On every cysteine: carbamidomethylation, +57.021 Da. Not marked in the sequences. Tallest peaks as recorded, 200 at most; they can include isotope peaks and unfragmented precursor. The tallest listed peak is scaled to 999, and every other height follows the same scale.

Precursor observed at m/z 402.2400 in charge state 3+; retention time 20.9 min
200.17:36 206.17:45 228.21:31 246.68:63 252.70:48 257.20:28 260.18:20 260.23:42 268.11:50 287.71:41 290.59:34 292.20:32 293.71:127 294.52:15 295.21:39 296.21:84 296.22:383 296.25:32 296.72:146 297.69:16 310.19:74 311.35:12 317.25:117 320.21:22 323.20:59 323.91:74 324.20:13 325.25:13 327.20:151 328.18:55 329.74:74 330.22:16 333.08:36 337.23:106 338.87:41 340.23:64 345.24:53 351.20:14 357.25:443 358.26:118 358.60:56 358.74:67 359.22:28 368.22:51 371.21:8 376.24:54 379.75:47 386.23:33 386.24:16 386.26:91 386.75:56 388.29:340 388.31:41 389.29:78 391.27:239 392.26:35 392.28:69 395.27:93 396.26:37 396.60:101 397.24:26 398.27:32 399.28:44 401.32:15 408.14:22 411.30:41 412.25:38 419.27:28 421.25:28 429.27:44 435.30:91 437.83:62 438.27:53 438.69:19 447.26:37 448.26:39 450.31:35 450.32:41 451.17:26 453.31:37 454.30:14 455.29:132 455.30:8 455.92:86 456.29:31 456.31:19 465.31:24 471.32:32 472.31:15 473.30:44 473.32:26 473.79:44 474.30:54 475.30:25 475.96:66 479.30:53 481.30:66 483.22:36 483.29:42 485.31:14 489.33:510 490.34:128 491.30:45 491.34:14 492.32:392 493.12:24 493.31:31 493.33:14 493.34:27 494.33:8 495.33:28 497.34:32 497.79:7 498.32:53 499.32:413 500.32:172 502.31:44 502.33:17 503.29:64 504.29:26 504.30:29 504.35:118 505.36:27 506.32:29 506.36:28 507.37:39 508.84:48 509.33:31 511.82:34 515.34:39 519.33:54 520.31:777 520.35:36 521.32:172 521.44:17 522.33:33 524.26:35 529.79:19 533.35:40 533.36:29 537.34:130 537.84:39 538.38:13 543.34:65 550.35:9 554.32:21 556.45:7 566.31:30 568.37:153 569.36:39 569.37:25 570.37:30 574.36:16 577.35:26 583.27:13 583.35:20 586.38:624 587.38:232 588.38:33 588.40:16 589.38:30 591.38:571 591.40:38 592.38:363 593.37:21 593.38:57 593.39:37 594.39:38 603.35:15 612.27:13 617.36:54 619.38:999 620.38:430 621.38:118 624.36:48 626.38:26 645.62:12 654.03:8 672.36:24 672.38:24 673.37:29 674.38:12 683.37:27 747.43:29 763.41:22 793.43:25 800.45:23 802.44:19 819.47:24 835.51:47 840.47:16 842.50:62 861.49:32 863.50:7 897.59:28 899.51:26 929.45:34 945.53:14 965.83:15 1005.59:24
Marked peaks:
  260.23 y2
  317.25 y3
  388.29 y4
  489.33 y5
  586.38 y6
  293.71 y6(2+)
  357.25 b3
  520.31 b4
  619.38 b5
  537.34 b10(2+)
  568.37 y6-18
  492.32 a4
  396.60 prec-18(3+)
  358.26 b3+i
  490.34 y5+i
  587.38 y6+i
  620.38 b5+i
Sequences that fit:
1) SLRYVPTAGKL, probability 0.99
Mods: none; Mass error: +0.5 ppm; Intensity explained: 39%; Backbone bonds with an ion: 8 of 10; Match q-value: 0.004; Precursor neutral mass: 1203.698 Da; Order not fixed by the main ion series: S1-R3

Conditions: Sampled organism(s): Homo sapiens. Sample details: material: neural retina; clinical group: healthy (no visual impairment). The peptides come from proteins digested with chymotrypsin. The experiment used timsTOF Pro 2 as its mass spectrometer. Fragment tolerance: 0.5 m/z.